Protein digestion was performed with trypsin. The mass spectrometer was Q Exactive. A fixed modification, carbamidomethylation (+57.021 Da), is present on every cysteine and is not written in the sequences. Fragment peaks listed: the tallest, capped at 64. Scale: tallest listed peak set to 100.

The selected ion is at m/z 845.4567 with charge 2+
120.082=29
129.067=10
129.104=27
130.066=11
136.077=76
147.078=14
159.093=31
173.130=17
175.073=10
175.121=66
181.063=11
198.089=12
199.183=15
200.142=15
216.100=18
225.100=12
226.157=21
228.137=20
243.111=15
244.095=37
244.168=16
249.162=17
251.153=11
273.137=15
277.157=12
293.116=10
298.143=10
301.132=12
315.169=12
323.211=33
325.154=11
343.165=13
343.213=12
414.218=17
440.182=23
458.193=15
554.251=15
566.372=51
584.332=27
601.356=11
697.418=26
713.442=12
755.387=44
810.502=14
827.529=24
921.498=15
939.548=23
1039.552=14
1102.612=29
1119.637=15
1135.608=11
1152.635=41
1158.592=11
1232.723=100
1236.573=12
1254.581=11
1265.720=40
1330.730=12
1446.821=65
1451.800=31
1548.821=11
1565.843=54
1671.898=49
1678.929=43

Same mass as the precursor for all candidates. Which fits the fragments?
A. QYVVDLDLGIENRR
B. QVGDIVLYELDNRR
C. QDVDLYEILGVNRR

C

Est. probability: 90%
Labelled peaks: {"imm Y": 136.077, "y1": 175.121, "a2": 216.100, "b2": 244.095, "LY-CO internal": 249.162, "LY internal": 277.157, "YE internal": 293.116, "a3": 315.169, "b3-H2O": 325.154, "b3": 343.165, "b4-H2O": 440.182, "b4": 458.193, "b5-NH3": 554.251, "y5-NH3": 584.332, "y5": 601.356, "y6-NH3": 697.418, "y7-NH3": 810.502, "y7": 827.529, "y8-NH3": 939.548, "y9-NH3": 1102.612, "y9": 1119.637, "y10": 1232.723, "y11-NH3": 1330.730, "y12": 1446.821}